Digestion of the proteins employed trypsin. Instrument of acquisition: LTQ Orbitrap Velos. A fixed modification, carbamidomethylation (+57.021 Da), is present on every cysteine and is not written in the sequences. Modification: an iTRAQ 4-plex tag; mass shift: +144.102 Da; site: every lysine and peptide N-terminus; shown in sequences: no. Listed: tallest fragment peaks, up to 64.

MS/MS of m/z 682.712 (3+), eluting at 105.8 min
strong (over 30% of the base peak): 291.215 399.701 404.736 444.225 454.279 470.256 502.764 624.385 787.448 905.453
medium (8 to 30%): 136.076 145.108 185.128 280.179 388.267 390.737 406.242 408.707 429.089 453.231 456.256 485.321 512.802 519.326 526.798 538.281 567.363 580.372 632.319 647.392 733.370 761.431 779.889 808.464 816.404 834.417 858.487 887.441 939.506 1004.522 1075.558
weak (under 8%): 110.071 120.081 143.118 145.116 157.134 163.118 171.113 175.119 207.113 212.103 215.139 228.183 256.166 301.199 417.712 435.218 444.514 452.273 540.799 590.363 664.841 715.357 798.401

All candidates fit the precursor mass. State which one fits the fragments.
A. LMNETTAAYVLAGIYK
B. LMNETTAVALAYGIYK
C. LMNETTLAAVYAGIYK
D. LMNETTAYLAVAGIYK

B = LMNETTAVALAYGIYK.

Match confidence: very high
Labelled peaks: {"136.076": "Imm-Y", "143.118": "AV-CO internal", "145.108": "intact tag", "157.134": "AL-CO internal", "171.113": "AV internal", "185.128": "AL internal", "256.166": "ALA internal", "291.215": "y1", "454.279": "y2", "567.363": "y3", "624.385": "y4", "632.319": "b4", "715.357": "b5-H2O", "733.370": "b5", "787.448": "y5", "816.404": "b6-H2O", "834.417": "b6", "858.487": "y6", "887.441": "b7-H2O", "905.453": "b7", "1004.522": "b8", "1075.558": "b9"}